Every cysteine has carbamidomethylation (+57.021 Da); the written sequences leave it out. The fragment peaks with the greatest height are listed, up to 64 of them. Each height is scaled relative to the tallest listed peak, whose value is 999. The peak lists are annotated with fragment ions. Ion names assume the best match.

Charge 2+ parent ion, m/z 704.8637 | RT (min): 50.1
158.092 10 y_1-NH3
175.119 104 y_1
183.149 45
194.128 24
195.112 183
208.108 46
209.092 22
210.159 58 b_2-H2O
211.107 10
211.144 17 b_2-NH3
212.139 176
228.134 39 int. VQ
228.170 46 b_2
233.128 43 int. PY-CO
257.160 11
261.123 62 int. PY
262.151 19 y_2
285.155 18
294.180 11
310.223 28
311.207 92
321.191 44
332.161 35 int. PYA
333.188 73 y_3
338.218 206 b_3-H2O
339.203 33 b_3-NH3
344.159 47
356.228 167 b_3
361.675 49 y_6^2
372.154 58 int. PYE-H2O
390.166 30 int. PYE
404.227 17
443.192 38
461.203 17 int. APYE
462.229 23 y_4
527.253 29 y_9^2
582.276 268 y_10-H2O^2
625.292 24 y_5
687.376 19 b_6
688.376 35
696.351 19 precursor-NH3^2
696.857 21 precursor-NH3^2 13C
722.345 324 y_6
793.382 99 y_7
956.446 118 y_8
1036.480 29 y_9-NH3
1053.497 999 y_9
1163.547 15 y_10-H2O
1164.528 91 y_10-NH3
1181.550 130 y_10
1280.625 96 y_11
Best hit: KVQPYAPYEASR (99%)
Formula: C64H97N17O19; Calculated monoisotopic mass: 1407.7147 Da; Precursor mass error: -1.3 ppm; Bonds covered: 11 of 11; Organism: Ruegeria pomeroyi; Neutral mass: 1407.713 Da

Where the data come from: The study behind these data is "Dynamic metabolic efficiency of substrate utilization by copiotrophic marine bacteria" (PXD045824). Species listed for the study: Alteromonas macleodii and Ruegeria pomeroyi DSS-3. Sample conditions: strain: DSS-3; material: cells; medium: acetate. Enzyme: trypsin. Measurements were performed with Orbitrap Fusion as the instrument.